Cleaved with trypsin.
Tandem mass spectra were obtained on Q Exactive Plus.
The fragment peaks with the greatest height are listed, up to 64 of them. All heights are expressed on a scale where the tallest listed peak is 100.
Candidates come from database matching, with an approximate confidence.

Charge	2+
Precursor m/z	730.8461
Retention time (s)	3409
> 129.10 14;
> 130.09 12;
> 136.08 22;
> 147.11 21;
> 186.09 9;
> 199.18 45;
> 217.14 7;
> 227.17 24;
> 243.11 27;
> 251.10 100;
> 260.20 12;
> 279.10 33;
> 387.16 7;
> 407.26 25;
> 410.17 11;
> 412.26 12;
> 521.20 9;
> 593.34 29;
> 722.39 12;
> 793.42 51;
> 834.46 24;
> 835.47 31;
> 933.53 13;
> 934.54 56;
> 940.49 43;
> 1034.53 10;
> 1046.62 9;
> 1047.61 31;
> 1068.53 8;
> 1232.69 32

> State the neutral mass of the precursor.
Computed: 1459.678 Da. Method: (m/z − 1.00728) × 2.

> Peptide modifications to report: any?
No reportable modification.

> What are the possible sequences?
DYNQFAEWFLK, probability 99%

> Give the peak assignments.
129.10 = y1-H2O, 130.09 = y1-NH3, 136.08 = Y immonium, 147.11 = y1, 243.11 = internal NQ, 251.10 = a2, 260.20 = y2, 279.10 = b2, 387.16 = internal AEW, 407.26 = y3, 521.20 = b4, 593.34 = y4, 722.39 = y5, 793.42 = y6, 940.49 = y7

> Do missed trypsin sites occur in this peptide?
Count: 0.

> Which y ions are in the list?
y1, y2, y3, y4, y5, y6 and y7.